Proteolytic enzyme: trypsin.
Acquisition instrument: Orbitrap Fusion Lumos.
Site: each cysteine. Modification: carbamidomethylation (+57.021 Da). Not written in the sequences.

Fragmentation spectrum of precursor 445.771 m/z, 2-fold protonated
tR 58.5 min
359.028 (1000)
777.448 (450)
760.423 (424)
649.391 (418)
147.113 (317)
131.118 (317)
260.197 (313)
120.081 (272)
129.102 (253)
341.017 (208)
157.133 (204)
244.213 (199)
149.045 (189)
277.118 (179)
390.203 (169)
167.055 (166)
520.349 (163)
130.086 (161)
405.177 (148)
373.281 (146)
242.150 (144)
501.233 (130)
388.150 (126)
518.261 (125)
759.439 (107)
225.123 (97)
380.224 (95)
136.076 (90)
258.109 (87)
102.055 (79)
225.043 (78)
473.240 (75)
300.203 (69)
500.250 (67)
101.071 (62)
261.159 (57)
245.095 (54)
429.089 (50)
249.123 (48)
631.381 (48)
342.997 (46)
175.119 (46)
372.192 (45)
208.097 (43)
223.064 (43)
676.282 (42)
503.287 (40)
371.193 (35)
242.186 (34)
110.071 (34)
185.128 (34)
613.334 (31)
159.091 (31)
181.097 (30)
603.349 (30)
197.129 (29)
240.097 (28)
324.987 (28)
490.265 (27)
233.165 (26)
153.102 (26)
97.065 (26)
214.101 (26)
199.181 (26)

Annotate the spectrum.
147.113: y1
260.197: y2
373.281: y3
520.349: y4
649.391: y5
777.448: y6
242.150: b2
371.193: b3
518.261: b4
129.102: y1-18
130.086: y1-17
242.186: y2-18
631.381: y5-18
759.439: y6-18
760.423: y6-17
380.224: y6-18^2+
225.123: b2-17
500.250: b4-18
501.233: b4-17
613.334: b5-18
490.265: a4
233.165: FL-28 internal
240.097: QE-18 internal
249.123: EF-28 internal
258.109: QE internal
261.159: FL internal
277.118: EF internal
372.192: EFL-18 internal
390.203: EFL internal
405.177: QEF internal
503.287: EFLL internal
101.071: imm Q
102.055: imm E
120.081: imm F

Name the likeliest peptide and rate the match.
{"IQEFLLK": 0.99}